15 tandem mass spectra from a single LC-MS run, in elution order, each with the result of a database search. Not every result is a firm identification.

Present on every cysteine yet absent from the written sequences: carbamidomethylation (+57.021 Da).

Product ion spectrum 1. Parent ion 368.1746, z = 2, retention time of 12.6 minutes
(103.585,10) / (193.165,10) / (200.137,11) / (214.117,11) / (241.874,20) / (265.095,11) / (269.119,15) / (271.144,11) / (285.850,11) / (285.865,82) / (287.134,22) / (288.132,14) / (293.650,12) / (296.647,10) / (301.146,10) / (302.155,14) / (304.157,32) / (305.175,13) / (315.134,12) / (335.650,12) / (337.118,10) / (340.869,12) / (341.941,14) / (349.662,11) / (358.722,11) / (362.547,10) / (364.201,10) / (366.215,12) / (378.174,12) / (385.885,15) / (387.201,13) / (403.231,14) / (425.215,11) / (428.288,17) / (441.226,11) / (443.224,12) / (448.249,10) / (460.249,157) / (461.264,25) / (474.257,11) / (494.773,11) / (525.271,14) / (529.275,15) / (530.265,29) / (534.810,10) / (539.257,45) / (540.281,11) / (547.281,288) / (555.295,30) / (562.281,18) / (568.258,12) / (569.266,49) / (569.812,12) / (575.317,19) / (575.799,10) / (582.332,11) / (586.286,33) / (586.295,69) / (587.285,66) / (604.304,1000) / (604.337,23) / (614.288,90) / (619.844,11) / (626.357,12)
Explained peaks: 287.134 y(2)-NH3 | 293.650 y(6)-H2O 2+ | 304.157 y(2) | 403.231 y(3) | 443.224 y(4)-NH3 | 460.249 y(4) | 529.275 y(5)-H2O | 547.281 y(5) | 586.295 y(6)-H2O | 604.304 y(6)
Peptide: MGSGVER
Estimated confidence: 99%
Source protein: Heterogeneous nuclear ribonucleoprotein M (HNRNPM, P52272)

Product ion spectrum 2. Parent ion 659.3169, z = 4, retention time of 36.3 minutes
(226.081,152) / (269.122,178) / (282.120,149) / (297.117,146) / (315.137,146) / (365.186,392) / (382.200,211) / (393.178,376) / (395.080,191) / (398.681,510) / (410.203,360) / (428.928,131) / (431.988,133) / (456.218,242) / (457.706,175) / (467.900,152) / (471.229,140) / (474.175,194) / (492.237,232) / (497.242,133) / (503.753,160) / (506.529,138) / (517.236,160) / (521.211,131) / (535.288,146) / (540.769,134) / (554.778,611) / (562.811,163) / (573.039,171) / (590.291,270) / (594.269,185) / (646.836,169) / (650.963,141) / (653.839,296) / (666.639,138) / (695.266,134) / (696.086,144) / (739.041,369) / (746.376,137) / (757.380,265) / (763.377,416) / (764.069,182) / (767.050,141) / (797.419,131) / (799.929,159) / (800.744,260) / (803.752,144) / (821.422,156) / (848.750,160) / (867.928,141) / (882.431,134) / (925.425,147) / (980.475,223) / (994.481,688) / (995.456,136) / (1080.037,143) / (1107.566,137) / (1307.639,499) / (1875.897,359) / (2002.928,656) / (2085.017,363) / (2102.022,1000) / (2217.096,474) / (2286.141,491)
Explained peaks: none
Peptide: no confident match

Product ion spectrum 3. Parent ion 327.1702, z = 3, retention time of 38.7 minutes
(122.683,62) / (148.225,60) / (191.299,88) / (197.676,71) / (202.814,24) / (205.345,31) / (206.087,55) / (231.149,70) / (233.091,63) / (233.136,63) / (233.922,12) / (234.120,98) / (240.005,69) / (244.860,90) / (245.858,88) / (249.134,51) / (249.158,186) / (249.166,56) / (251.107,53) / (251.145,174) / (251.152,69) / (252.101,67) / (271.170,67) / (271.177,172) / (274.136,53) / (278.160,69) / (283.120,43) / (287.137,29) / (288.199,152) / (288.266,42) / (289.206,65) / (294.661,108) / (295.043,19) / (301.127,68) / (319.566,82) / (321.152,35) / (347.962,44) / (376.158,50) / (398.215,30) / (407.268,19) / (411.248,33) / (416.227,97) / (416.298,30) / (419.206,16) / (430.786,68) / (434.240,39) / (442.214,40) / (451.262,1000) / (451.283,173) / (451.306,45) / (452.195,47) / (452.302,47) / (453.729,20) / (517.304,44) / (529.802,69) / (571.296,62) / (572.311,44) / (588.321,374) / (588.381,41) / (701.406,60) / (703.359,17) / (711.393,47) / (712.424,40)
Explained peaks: 271.177 y(2)-NH3 | 288.199 y(2) | 294.661 y(4) 2+ | 434.240 y(3)-NH3 | 451.262 y(3) | 571.296 y(4)-NH3 | 588.321 y(4) | 701.406 y(5)
Peptide: DYLHYIR
Estimated confidence: 98%
Source protein: Small ribosomal subunit protein uS17 (RPS11, P62280)

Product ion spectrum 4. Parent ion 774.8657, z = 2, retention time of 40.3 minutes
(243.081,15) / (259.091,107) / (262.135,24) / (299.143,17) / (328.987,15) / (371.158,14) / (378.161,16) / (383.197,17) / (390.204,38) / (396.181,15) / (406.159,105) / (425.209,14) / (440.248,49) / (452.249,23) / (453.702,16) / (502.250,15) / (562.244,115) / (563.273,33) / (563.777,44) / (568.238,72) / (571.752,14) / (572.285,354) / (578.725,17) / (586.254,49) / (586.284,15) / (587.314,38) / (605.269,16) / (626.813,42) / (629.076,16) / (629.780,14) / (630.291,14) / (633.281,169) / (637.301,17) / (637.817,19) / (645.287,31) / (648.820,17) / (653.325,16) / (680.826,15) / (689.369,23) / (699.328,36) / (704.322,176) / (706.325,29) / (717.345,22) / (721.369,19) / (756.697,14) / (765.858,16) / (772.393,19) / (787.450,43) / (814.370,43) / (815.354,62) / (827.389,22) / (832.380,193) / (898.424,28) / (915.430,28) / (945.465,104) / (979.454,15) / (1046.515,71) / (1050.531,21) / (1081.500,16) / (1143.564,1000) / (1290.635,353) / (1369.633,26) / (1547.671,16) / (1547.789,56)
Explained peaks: 259.091 b(2) | 262.135 y(2) | 378.161 a(3) | 390.204 y(3) | 406.159 b(3) | 440.248 int. PTLQ | 562.244 y(5) | 563.273 y(11)-H2O 2+ | 563.777 y(11)-NH3 2+ | 572.285 y(11) 2+ | 586.254 b(5)-H2O | 633.281 y(6) | 637.301 y(12)-NH3 2+ | 699.328 b(6)-H2O | 704.322 y(7) | 717.345 b(6) | 765.858 precursor-H2O 2+ | 814.370 y(8)-H2O | 815.354 y(8)-NH3 | 827.389 b(7)-H2O | 832.380 y(8) | 898.424 b(8)-H2O | 945.465 y(9) | 1046.515 y(10) | 1143.564 y(11) | 1290.635 y(12)
Peptide: EEFPTLQAAGDQDK
Estimated confidence: 99%
Source protein: Protein PRRC2A (PRRC2A, P48634)

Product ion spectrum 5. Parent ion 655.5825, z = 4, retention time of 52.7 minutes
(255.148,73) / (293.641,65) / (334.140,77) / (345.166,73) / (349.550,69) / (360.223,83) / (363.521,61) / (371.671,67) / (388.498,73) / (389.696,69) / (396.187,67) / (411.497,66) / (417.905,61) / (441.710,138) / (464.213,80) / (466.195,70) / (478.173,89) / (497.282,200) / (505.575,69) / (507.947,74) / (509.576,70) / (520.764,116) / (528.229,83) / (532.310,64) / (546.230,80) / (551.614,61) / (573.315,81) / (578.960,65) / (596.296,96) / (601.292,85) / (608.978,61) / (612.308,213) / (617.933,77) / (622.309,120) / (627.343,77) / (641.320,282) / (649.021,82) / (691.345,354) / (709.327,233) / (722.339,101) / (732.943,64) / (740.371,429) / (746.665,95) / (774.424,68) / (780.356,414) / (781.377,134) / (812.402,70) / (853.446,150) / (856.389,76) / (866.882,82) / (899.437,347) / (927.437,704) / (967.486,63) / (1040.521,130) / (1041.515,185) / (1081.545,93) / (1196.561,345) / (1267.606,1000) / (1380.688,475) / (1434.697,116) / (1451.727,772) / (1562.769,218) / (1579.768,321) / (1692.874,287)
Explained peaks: 360.223 y(3) | 464.213 b(9) 2+ | 497.282 y(4) | 520.764 b(10) 2+ | 612.308 y(5) | 709.327 b(7) | 740.371 y(6) | 780.356 b(8) | 781.377 y(14)-H2O 2+ | 812.402 y(22) 3+ | 853.446 y(7) | 899.437 a(9) | 927.437 b(9) | 967.486 y(8) | 1040.521 b(10) | 1081.545 y(9) | 1196.561 y(10) | 1267.606 y(11) | 1380.688 y(12) | 1434.697 y(13)-NH3 | 1451.727 y(13) | 1562.769 y(14)-NH3 | 1579.768 y(14) | 1692.874 y(15)
Peptide: ALGDHSQAFLQAIADNNIQDHNVK
Estimated confidence: 99%

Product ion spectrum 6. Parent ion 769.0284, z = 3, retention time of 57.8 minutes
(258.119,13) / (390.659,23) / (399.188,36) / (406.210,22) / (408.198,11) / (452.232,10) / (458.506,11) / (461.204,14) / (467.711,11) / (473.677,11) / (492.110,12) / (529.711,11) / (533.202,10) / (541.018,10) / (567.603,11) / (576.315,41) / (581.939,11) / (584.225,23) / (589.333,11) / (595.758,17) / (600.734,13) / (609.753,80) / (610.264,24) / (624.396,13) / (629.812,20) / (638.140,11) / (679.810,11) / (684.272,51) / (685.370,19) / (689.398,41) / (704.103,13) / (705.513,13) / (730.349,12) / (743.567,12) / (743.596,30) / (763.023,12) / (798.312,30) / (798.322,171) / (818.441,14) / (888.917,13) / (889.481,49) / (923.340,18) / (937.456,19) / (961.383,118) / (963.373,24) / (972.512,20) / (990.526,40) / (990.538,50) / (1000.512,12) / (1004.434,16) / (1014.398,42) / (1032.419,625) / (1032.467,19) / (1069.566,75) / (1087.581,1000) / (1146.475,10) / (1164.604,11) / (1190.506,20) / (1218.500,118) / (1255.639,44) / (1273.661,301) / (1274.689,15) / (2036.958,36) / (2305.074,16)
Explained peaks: 390.659 b(7)-H2O 2+ | 399.188 int. PTAE | 406.210 y(4) | 576.315 y(6) | 609.753 b(10) 2+ | 684.272 b(6) | 689.398 y(7) | 763.023 precursor-H2O 3+ | 798.322 b(7) | 818.441 y(8) | 889.481 y(9) | 961.383 b(8) | 972.512 y(10)-H2O | 990.526 y(10) | 1032.419 b(9) | 1069.566 y(11)-H2O | 1087.581 y(11) | 1190.506 a(10) | 1218.500 b(10) | 1255.639 y(12)-H2O | 1273.661 y(12) | 2305.074 precursor
Peptide: HLCGDTNYAWPTAEIAVMGAK
Estimated confidence: 99%
Source protein: Propionyl-CoA carboxylase beta chain, mitochondrial (PCCB, P05166)

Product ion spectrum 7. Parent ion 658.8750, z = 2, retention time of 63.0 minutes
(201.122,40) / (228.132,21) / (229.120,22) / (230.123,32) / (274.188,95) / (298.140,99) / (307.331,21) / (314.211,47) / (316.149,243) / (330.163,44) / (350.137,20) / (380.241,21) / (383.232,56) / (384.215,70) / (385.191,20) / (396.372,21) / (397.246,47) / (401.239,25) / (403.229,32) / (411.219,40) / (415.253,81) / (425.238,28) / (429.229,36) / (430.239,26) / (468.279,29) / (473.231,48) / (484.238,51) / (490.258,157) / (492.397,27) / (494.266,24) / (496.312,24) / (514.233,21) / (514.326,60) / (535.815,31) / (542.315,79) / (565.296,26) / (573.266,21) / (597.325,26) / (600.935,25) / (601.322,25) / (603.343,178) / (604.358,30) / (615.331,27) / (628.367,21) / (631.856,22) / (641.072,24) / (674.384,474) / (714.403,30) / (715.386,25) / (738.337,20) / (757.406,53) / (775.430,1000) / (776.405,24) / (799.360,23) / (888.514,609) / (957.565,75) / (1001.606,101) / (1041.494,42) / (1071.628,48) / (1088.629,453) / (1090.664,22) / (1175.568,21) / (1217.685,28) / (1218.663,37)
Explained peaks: 201.122 a(2) | 229.120 b(2) | 274.188 y(2) | 298.140 b(3)-H2O | 316.149 b(3) | 330.163 int. ESL | 401.239 a(4) | 403.229 y(3) | 411.219 b(4)-H2O | 415.253 int. SLLT | 429.229 b(4) | 473.231 y(4)-NH3 | 490.258 y(4) | 514.326 a(5) | 535.815 y(10)-H2O 2+ | 542.315 b(5) | 603.343 y(5) | 674.384 y(6) | 714.403 b(7) | 757.406 y(7)-H2O | 775.430 y(7) | 888.514 y(8) | 1001.606 y(9) | 1088.629 y(10) | 1217.685 y(11)
Peptide: VESLLTAISEVR
Estimated confidence: 99%
Source protein: RPA-related protein RADX (RADX, Q6NSI4)

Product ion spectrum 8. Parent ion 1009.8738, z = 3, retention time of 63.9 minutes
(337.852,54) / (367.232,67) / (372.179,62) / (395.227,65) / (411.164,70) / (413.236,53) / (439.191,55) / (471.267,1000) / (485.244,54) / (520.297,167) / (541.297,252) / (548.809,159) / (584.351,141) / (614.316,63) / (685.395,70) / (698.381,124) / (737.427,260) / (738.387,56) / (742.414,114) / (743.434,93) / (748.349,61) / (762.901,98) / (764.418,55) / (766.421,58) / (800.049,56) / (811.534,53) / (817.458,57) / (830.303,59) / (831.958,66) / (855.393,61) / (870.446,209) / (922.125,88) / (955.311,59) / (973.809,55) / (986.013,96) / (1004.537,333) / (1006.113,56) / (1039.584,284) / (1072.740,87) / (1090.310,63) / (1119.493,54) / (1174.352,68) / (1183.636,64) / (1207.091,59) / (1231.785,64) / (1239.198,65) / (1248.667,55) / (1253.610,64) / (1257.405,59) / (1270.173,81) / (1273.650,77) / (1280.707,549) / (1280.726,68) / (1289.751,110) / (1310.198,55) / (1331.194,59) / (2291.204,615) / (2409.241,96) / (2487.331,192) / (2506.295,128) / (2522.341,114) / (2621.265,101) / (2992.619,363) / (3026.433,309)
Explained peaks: 395.227 b(4)-H2O | 413.236 b(4) | 471.267 y(4) | 520.297 y(10) 2+ | 541.297 b(5) | 548.809 y(11) 2+ | 584.351 y(5) | 685.395 y(6) | 737.427 b(7) | 742.414 y(7) | 817.458 b(8)-NH3 | 1039.584 y(10) | 1183.636 y(12) | 1280.707 y(13) | 1289.751 b(12) | 2291.204 y(22) | 2487.331 y(24)
Peptide: ELGIQPVPLQTITNENPSGPSLGTIPQAR
Estimated confidence: 90%
Source protein: E3 ubiquitin-protein ligase HERC2 (HERC2, O95714)

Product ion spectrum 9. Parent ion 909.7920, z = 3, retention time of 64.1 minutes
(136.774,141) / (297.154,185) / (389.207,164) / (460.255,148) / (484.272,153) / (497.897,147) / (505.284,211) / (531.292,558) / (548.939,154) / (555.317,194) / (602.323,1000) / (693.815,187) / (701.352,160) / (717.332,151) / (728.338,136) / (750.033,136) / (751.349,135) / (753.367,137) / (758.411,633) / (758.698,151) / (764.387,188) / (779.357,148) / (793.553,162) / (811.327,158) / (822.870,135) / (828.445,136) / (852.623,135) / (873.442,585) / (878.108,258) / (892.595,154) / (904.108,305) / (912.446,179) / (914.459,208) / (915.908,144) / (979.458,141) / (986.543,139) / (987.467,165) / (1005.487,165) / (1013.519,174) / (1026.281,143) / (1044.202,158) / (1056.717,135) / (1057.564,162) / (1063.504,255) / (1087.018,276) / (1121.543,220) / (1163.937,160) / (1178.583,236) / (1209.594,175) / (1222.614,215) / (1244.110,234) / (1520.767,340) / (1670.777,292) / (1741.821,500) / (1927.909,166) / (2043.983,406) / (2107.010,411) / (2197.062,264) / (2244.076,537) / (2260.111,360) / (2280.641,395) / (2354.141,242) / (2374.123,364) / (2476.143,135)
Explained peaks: 389.207 y(3) | 460.255 y(4) | 484.272 b(5) | 531.292 y(5) | 555.317 b(6) | 602.323 y(6) | 753.367 b(8)-H2O | 758.411 y(8) | 873.442 y(9) | 904.108 precursor-NH3 3+ | 914.459 y(17) 2+ | 986.543 y(10) | 1005.487 b(19)-NH3 2+ | 1013.519 b(10) | 1057.564 y(11) | 1063.504 b(20) 2+ | 1087.018 y(20) 2+ | 1670.777 b(15) | 1741.821 b(16) | 2043.983 y(19) | 2197.062 b(21) | 2244.076 y(21)
Peptide: GLALEAESELERQDEALDGVAAAVDR
Estimated confidence: 99%
Source protein: Synaptosomal-associated protein 47 (SNAP47, Q5SQN1)

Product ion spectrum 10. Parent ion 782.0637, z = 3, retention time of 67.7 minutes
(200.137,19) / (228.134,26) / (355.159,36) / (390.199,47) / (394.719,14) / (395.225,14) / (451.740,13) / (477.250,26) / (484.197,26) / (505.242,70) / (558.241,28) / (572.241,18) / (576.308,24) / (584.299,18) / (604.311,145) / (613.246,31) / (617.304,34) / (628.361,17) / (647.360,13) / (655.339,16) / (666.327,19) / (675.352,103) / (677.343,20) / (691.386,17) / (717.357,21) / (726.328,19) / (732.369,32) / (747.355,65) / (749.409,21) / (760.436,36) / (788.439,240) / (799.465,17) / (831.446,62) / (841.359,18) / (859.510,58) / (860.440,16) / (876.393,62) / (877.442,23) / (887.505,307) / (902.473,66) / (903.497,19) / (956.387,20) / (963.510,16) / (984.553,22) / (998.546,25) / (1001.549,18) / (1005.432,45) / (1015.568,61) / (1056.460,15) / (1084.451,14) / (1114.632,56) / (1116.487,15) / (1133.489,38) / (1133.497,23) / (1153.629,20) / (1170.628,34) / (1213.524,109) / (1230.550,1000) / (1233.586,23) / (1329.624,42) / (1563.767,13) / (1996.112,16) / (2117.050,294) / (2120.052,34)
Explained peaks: 200.137 a(2) | 228.134 b(2) | 355.159 int. PQE | 390.199 y(3) | 505.242 int. PPYF | 558.241 y(9)-H2O 2+ | 604.311 int. PPYFV | 613.246 int. PQEEE | 675.352 int. PPYFVA | 691.386 int. PYFVAL | 726.328 int. PQEEEL | 732.369 b(6) | 747.355 y(6) | 831.446 b(7) | 876.393 y(7) | 902.473 b(8) | 998.546 b(9)-NH3 | 1005.432 y(8) | 1015.568 b(9) | 1114.632 b(10) | 1116.487 y(9)-NH3 | 1133.497 y(9) | 1213.524 y(10)-NH3 | 1230.550 y(10) | 1329.624 y(11) | 2117.050 y(18)
Peptide: NIPPYFVALVPQEEELDDQK
Estimated confidence: 99%
Source protein: X-ray repair cross-complementing protein 6 (XRCC6, P12956)

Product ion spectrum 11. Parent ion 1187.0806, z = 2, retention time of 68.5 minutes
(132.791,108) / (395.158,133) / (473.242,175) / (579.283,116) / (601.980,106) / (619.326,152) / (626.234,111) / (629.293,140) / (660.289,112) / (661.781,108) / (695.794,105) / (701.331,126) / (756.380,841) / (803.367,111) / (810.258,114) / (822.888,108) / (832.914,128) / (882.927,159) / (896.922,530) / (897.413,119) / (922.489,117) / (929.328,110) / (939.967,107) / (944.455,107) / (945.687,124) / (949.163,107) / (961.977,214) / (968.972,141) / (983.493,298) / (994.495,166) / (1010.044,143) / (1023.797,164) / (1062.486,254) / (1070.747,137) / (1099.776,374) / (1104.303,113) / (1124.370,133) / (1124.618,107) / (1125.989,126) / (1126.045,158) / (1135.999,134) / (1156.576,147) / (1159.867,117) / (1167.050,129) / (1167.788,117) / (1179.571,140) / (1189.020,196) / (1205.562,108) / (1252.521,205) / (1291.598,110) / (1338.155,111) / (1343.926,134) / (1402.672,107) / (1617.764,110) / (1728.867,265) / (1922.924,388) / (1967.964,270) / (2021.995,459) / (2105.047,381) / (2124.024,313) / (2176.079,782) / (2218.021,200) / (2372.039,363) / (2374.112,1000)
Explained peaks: 473.242 y(4) | 629.293 b(6)-NH3 | 756.380 y(6) | 994.495 y(17) 2+ | 1205.562 b(11) | 1402.672 y(12) | 1617.764 b(15)
Peptide: DNGVLFPDISM[+15.9949]TPTIPWSPNR
Estimated confidence: 90%
Source protein: Probable helicase with zinc finger domain (HELZ, P42694)

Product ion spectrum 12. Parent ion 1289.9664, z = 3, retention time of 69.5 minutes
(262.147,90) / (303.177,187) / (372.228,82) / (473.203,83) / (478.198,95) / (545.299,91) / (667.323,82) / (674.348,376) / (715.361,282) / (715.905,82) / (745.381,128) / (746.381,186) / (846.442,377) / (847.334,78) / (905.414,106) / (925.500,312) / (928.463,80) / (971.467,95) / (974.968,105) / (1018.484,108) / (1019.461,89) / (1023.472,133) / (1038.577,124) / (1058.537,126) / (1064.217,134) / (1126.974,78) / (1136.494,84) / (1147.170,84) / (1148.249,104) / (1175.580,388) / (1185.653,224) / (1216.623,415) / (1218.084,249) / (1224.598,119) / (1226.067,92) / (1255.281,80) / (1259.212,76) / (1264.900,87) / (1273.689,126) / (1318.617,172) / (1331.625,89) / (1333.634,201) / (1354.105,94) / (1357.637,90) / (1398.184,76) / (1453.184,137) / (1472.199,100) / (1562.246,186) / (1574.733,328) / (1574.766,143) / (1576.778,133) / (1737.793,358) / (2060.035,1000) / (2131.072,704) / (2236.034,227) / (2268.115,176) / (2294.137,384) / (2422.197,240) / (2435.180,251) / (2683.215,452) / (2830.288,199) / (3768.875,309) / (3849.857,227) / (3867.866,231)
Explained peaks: 303.177 y(2) | 545.299 y(4) | 674.348 y(5) | 715.361 b(7) | 745.381 y(6) | 925.500 b(9) | 1018.484 y(19) 2+ | 1038.577 b(10) | 1185.653 b(11) | 1216.623 y(11) | 1472.199 y(27) 2+ | 1574.733 y(15) | 1737.793 y(16) | 2060.035 b(19) | 2131.072 b(20) | 2236.034 y(21) | 2294.137 b(21) | 2422.197 b(23) | 2683.215 y(25) | 2830.288 y(26) | 3867.866 precursor
Peptide: IGTVSQEPILFSCSIAENIAYGADDPSSVTAEEIQR
Estimated confidence: 90%
Source protein: ATP-binding cassette sub-family B member 10, mitochondrial (ABCB10, Q9NRK6)

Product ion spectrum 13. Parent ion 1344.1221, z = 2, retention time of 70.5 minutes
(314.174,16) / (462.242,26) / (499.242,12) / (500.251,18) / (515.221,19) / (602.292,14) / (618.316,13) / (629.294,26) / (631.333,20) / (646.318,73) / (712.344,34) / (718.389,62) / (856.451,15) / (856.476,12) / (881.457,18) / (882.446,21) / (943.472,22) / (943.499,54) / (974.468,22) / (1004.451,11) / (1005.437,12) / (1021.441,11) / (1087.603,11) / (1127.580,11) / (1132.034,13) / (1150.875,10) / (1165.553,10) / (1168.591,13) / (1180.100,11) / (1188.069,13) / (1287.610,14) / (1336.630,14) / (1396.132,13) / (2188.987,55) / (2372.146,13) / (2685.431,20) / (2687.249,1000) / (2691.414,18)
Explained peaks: 462.242 y(3) | 499.242 b(5) | 629.294 b(6)-NH3 | 646.318 b(6) | 712.344 y(5) | 856.451 b(8) | 943.499 b(9) | 1004.451 y(7) | 2188.987 y(17) | 2687.249 precursor
Peptide: GQELAFPLSPDWQVDYESYTWR
Estimated confidence: 90%
Source protein: Elongation factor 1-gamma (EEF1G, P26641)

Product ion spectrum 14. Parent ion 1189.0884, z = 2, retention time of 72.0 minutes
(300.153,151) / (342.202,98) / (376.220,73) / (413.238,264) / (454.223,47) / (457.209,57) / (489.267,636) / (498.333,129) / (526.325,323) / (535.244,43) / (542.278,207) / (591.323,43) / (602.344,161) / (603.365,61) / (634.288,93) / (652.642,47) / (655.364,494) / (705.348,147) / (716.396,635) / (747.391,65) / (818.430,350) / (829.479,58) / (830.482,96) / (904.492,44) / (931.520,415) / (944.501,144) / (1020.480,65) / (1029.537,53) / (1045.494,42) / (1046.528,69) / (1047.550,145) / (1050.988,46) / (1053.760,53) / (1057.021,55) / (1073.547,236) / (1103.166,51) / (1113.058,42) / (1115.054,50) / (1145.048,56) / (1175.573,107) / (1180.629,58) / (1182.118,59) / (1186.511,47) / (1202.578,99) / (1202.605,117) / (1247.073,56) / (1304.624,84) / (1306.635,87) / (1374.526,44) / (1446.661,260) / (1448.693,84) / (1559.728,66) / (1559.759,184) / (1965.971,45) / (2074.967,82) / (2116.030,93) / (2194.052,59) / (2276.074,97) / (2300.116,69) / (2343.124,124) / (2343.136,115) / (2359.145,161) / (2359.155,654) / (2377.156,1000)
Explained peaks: 300.153 b(3) | 342.202 int. LDL | 413.238 b(4) | 489.267 y(4) | 526.325 b(5) | 602.344 y(5) | 655.364 b(6) | 716.396 y(6) | 818.430 b(7) | 829.479 y(7) | 931.520 b(8) | 944.501 y(8) | 1046.528 b(9) | 1073.547 y(9) | 1145.048 y(19)-NH3 2+ | 1175.573 b(10) | 1202.578 y(10) | 1304.624 b(11) | 1446.661 y(12) | 1559.759 y(13) | 2377.156 precursor
Peptide: ALDLLEYIDEEEDININDLK
Estimated confidence: 99%
Source protein: Nuclear pore complex protein Nup133 (NUP133, Q8WUM0)

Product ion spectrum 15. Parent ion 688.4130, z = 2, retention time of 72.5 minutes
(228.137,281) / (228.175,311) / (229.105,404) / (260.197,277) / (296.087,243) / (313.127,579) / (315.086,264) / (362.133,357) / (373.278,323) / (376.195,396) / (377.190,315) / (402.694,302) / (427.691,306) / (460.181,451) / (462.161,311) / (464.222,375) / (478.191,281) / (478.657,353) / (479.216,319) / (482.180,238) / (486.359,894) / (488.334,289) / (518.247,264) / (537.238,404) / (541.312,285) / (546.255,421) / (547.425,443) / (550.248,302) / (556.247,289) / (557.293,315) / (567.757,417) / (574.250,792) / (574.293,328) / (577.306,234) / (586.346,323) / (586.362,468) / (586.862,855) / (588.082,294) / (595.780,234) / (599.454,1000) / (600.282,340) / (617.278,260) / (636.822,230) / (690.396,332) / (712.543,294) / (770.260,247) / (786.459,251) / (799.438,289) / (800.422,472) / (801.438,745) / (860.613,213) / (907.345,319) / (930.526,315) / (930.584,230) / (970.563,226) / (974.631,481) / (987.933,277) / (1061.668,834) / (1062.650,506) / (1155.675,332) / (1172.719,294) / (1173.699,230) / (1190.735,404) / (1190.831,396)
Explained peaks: 260.197 y(2) | 373.278 y(3) | 486.359 y(4) | 586.362 y(10)-H2O 2+ | 599.454 y(5) | 712.543 y(6) | 974.631 y(8) | 1061.668 y(9)
Peptide: SVQSDFLLIILK
Estimated confidence: 99%
Source protein: ATP-dependent RNA helicase DHX29 (DHX29, Q7Z478)

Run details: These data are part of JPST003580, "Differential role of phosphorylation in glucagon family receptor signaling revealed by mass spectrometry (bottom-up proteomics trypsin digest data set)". This sample is of Homo sapiens origin. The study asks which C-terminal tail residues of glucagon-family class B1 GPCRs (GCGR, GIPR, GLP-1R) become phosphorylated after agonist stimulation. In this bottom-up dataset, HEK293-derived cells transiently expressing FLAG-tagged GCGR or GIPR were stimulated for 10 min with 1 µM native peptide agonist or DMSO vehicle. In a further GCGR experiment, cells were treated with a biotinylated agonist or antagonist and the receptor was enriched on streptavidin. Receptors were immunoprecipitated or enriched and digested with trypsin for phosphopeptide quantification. Recorded for this sample: strain: FreeStyle 293-F; material: cells; treatment: biotinylated GCGR antagonist; dose: 1 µM; time: 10 min. Protease: trypsin.